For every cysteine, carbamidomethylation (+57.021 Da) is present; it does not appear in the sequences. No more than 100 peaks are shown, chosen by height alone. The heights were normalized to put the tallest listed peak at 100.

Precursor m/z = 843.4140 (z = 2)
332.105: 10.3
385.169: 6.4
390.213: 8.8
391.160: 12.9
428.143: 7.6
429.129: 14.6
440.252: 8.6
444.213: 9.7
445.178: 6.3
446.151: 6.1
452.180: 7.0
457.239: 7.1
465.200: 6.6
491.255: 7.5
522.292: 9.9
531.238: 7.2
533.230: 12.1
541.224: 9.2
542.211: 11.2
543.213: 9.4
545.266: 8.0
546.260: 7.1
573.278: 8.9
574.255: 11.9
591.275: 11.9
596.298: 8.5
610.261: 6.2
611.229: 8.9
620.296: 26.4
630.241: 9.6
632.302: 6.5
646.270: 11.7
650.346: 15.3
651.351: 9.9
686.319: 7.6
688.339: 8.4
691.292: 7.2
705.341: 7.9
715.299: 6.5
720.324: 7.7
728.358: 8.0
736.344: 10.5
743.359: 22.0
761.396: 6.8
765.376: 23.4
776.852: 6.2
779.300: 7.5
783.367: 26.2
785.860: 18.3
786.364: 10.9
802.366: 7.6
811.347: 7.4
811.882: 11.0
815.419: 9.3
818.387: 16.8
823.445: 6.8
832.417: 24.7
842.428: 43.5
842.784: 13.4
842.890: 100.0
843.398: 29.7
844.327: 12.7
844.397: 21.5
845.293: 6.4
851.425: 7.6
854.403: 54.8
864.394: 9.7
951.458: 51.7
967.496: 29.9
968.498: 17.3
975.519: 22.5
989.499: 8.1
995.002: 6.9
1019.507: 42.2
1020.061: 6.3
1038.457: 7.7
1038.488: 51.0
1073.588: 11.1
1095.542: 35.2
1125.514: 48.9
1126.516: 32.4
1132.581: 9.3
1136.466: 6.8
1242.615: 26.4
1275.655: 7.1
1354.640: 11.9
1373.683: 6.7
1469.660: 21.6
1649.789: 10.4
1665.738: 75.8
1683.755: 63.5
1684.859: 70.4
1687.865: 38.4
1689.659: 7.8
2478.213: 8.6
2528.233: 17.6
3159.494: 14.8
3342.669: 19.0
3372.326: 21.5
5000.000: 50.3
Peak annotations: 390.213 y3 +WGK | 491.255 y4 +T | 620.296 y5 +E | 783.367 y6 +Y | 854.403 y7 +A | 967.496 y8 +L | 1095.542 y9 +Q | 1242.615 y10 +F | 686.319 y11++ +E | 743.359 y12++ +N | 444.213 b4 | 591.275 b5 +F | 832.417 b7 +QL | 1354.640 y11-NH3 | 573.278 b5-H2O | 574.255 b5-NH3 | 391.160 internal NEF | 465.200 internal AYET | 968.498 y8 iso1
Top hit: SLNEFQLAYETWGK
Probability correct: 99%
Lower-ranked matches: none found
Molecular formula: C78H112N18O24
Calculated monoisotopic mass: 1684.8097 Da
Precursor mass error: +2.2 ppm
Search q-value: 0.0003
Residues the ladder does not order: S1-L2, W12-K14

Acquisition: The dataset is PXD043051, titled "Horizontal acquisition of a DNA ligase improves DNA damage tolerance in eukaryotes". Species sampled: Adineta vaga. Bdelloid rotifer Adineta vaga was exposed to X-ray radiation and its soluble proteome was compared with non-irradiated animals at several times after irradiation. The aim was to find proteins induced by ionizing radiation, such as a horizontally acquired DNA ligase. Sample conditions: material: whole animal soluble protein extract. Cleavage enzyme: trypsin. Run on timsTOF Pro.